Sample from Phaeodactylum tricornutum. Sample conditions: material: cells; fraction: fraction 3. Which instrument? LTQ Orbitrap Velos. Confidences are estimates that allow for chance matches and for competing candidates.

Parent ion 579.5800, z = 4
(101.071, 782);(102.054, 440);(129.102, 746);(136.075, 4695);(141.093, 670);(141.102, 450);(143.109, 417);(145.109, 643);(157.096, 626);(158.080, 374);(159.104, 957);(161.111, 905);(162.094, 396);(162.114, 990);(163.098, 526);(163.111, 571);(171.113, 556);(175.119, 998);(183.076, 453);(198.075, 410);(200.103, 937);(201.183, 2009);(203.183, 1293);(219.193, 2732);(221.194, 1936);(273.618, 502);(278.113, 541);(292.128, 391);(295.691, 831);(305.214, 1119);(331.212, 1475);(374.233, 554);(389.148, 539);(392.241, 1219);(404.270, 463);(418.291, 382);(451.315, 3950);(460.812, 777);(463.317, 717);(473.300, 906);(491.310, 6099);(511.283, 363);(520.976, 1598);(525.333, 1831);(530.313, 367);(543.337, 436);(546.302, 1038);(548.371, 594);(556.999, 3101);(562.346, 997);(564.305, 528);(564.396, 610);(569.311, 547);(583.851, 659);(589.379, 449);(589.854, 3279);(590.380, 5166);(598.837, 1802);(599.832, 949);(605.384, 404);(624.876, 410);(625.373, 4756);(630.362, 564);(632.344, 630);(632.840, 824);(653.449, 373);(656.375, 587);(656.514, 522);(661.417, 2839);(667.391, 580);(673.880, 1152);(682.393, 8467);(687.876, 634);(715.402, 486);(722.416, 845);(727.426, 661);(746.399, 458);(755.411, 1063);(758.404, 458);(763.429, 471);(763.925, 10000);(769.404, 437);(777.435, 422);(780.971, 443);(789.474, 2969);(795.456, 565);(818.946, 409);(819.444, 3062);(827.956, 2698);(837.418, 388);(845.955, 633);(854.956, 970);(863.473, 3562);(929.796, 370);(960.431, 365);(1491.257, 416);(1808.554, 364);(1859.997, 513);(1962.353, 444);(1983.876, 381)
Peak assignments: 175.119 y1 +R, 404.270 y4²⁺ +LSK[iTRAQ8plex], 460.812 y5²⁺ +L, 525.333 y6²⁺ +E, 589.854 y7²⁺ +E, 625.373 y8²⁺ +A, 682.393 y9²⁺ +N, 763.925 y10²⁺ +Y, 827.956 y11²⁺ +Q, 863.473 y12²⁺ +A, 392.241 b1 +[iTRAQ8plex]-S, 491.310 b2 +V, 590.380 b3 +V, 661.417 b4 +A, 789.474 b5 +Q, 673.880 y9-NH3²⁺, 755.411 y10-NH3²⁺, 818.946 y11-H2O²⁺, 819.444 y11-NH3²⁺, 854.956 y12-NH3²⁺, 473.300 b2-H2O, 463.317 a2, 171.113 int VA, 200.103 int AQ, 278.113 int YN, 292.128 int QY, 101.071 immonium Q, 102.054 immonium E, 136.075 immonium Y, 305.214 tag ion
Sequence: [iTRAQ8plex]-SVVAQYNAEELLSK[iTRAQ8plex]R, probability 99%
Mods: an iTRAQ 8-plex tag on the N-terminus and an iTRAQ 8-plex tag on K14
Elemental formula: C88[13C]14H171N27[15N]2O31
Precursor mass error: -8.5 ppm
Bond coverage: 12 of 14